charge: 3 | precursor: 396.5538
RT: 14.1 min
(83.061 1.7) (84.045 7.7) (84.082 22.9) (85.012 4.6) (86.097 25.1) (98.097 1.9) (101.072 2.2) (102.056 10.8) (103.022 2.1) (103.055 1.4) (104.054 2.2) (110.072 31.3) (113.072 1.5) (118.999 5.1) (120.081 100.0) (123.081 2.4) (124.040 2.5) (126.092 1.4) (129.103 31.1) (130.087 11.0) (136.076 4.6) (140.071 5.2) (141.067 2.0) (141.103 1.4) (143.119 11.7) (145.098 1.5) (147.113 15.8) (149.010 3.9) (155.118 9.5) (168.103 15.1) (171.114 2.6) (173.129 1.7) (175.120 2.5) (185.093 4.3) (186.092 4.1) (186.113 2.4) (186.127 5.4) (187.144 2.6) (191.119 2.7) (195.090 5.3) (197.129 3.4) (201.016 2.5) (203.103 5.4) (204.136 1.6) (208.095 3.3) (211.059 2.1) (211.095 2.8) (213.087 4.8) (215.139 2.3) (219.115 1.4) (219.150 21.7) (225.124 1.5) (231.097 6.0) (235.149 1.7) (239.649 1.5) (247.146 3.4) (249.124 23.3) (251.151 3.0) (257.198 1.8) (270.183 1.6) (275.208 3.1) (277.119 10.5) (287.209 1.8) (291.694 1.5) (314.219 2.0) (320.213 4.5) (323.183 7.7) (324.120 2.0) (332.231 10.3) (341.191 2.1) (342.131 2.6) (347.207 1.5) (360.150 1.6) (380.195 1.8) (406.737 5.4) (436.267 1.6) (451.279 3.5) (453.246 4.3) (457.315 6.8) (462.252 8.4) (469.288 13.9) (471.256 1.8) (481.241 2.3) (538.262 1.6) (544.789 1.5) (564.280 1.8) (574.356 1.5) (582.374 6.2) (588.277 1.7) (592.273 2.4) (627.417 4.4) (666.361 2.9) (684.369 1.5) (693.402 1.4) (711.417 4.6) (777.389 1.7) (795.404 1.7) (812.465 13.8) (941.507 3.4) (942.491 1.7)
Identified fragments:
y1	147.113
y2	275.208
y3	332.231
y4	469.288
y4++	235.149
y5	582.374
y5++	291.694
y6	711.417
y7	812.465
y7++	406.737
y8	941.507
y8++	471.256
y9++	544.789
b2	247.146
y1-H2O	129.103
y1-NH3	130.087
y2-H2O	257.198
y3-H2O	314.219
y4-H2O	451.279
y6-H2O	693.402
y6-H2O++	347.207
y8-H2O++	462.252
a2	219.150
int. HG	195.090
int. ET-CO	203.103
int. ET-H2O	213.087
int. ET	231.097
int. FE-CO	249.124
int. IH	251.151
int. FE	277.119
int. HGK	323.183
int. EIH	380.195
int. IHGK	436.267
int. TEIH	481.241
imm. E-H2O	84.045
imm. K-NH3	84.082
imm. L/I	86.097
imm. E	102.056
imm. H	110.072
imm. F	120.081
Best hit: VFETEIHGKK
Assignment confidence: 0.99
Mods: none
Molecular formula: C54H86N14O16
Calculated monoisotopic mass: 1186.6346 Da
Mass error: +4.2 ppm
Matched intensity: 70%
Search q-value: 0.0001
Protein: Nitrite oxidoreductase subunit B (narH, Q1PZD5)
Observed mass: 1186.640 Da
Residues the ladder does not order: none

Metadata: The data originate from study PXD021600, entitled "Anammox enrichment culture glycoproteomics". Species listed for the study: Candidatus Kuenenia stuttgartensis and Candidatus Brocadia sapporoensis. For digestion, trypsin was used. The measurements used Q Exactive as the mass spectrometer and HCD for fragmentation.